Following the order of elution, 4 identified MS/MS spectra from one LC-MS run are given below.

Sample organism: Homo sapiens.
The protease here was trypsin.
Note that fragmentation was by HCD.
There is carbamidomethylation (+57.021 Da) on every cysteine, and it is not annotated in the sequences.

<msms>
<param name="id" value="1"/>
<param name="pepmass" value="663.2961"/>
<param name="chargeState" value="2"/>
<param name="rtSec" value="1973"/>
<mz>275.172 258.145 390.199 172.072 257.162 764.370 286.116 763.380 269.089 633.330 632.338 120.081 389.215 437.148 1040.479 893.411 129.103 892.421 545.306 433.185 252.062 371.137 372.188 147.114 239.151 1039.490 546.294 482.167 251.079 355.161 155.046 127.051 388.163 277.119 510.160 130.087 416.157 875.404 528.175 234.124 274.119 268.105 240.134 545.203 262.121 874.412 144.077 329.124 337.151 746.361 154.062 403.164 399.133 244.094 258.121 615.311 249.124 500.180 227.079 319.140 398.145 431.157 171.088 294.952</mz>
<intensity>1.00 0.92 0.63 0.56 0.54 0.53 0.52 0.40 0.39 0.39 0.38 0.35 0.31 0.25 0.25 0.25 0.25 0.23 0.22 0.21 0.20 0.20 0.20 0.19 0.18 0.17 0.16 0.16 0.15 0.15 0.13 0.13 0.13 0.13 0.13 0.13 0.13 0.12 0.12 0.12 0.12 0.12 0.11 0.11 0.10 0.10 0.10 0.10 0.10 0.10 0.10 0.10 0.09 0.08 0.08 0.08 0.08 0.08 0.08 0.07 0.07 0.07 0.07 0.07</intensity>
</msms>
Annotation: 120.081 imm(F); 129.103 y1-H2O; 130.087 y1-NH3; 144.077 a2; 147.114 y1; 154.062 b2-H2O; 155.046 b2-NH3; 172.072 b2; 234.124 int(NF-CO); 244.094 int(N(deam)Q); 249.124 int(FE-CO); 257.162 y2-H2O; 258.121 a3; 258.145 y2-NH3; 262.121 int(NF); 268.105 b3-H2O; 269.089 b3-NH3; 275.172 y2; 277.119 int(FE); 286.116 b3; 319.140 int(GNF); 372.188 y3-H2O; 390.199 y3; 416.157 b4-NH3; 433.185 b4; 545.203 b5-NH3; 546.294 y5; 615.311 y6-H2O; 633.330 y6; 746.361 y7-H2O; 764.370 y7; 875.404 y8-H2O; 893.411 y8; 1040.479 y9
Rank 1: NGNFEMSGVN(deam)QK
Confidence in the match: 0.98
Monoisotopic mass: 1324.5718 Da; Share of listed intensity explained: 66%

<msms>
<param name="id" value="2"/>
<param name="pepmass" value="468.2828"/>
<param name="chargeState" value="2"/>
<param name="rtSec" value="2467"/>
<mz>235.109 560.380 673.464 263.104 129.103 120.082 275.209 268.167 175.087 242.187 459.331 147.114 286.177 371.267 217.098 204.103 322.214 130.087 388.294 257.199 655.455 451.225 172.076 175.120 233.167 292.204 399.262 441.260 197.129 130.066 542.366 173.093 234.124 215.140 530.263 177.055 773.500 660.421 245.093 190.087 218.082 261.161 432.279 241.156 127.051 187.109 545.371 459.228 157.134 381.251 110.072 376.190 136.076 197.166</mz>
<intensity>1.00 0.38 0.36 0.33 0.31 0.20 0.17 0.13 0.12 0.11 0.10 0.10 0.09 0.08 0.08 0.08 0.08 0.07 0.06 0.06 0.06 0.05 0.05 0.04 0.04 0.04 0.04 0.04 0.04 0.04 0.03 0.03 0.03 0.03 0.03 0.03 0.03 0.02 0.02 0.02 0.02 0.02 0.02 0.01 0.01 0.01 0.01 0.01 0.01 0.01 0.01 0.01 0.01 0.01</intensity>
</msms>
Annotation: 120.082 imm(F); 129.103 y1-H2O; 130.087 y1-NH3; 147.114 y1; 173.093 int(TA); 197.129 int(LT-H2O); 215.140 int(LT); 233.167 int(FL-CO); 235.109 a2; 242.187 int(IK); 245.093 b2-H2O; 257.199 y2-H2O; 261.161 int(FL); 263.104 b2; 268.167 int(LTA-H2O); 275.209 y2; 286.177 int(LTA); 371.267 y3-NH3; 376.190 b3; 388.294 y3; 399.262 int(LTAI); 459.228 b4-H2O; 459.331 y4; 530.263 b5-H2O; 542.366 y5-H2O; 560.380 y5; 655.455 y6-H2O; 673.464 y6
Rank 1: N(deam)FLTAIKK
Confidence in the match: 0.99
Monoisotopic mass: 934.5488 Da; Share of listed intensity explained: 82%

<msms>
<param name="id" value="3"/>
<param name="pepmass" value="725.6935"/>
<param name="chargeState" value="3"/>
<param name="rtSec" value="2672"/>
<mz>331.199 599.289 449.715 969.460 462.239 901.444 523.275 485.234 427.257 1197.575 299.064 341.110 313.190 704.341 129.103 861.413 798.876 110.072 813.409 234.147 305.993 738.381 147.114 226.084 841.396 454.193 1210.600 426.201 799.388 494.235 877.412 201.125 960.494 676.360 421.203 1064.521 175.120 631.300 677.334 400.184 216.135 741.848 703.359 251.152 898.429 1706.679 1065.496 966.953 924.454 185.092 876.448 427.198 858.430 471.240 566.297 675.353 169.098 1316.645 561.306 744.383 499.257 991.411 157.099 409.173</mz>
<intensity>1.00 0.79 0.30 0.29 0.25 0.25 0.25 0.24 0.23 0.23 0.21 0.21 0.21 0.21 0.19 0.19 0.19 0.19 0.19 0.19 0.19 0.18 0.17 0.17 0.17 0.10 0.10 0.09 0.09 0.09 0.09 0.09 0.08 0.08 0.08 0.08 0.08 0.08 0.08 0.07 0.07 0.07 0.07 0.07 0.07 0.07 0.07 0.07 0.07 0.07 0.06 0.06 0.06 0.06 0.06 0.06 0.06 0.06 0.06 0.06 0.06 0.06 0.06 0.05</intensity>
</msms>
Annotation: 110.072 imm(H); 129.103 y1-H2O; 147.114 y1; 157.099 y3-H2O²⁺; 185.092 int(PS); 216.135 y2-H2O; 226.084 b2-NH3; 234.147 y2; 251.152 int(LH); 313.190 y3-H2O; 331.199 y3; 341.110 b3-NH3; 400.184 int(VGEN); 421.203 b7-NH3²⁺; 449.715 b8-NH3²⁺; 454.193 b4-NH3; 462.239 y4; 485.234 b9-NH3²⁺; 561.306 y5; 566.297 b5-H2O; 599.289 b11-NH3²⁺; 675.353 y6; 676.360 y6 M+1; 677.334 b13-NH3²⁺; 703.359 b6-H2O; 704.341 b6-NH3; 741.848 b14-NH3²⁺; 798.876 b15-NH3²⁺; 841.396 b7-NH3; 858.430 b7; 861.413 y8; 898.429 b8-NH3; 960.494 y9; 969.460 b9-NH3; 1197.575 b11-NH3; 1316.645 y13
Rank 1: QNDILHHGALDVGENVMPSK via the M+1 peak
Confidence in the match: 0.85
Monoisotopic mass: 2173.0586 Da; Share of listed intensity explained: 68%

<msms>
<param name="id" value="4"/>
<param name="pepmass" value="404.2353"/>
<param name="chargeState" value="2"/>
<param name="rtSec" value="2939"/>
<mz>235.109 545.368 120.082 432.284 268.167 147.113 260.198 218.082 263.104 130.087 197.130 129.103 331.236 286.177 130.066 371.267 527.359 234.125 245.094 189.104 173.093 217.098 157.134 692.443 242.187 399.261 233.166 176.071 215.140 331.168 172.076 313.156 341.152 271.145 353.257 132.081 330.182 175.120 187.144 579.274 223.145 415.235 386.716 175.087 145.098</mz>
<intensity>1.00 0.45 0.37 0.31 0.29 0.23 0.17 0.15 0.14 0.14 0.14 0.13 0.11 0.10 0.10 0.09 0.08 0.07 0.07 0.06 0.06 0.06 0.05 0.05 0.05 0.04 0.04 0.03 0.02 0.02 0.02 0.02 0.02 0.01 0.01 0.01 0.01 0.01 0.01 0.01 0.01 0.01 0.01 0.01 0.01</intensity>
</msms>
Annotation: 120.082 imm(F); 129.103 y1-H2O; 130.087 y1-NH3; 145.098 int(TA-CO); 147.113 y1; 173.093 int(TA); 187.144 int(LT-CO); 197.130 int(LT-H2O); 215.140 int(LT); 235.109 a2; 242.187 y2-H2O; 245.094 b2-H2O; 260.198 y2; 263.104 b2; 268.167 int(LTA-H2O); 286.177 int(LTA); 331.236 y3; 399.261 int(LTAI); 432.284 y4; 527.359 y5-H2O; 545.368 y5; 692.443 y6
Rank 1: N(deam)FLTAIK
Confidence in the match: 0.99
Monoisotopic mass: 806.4538 Da; Share of listed intensity explained: 83%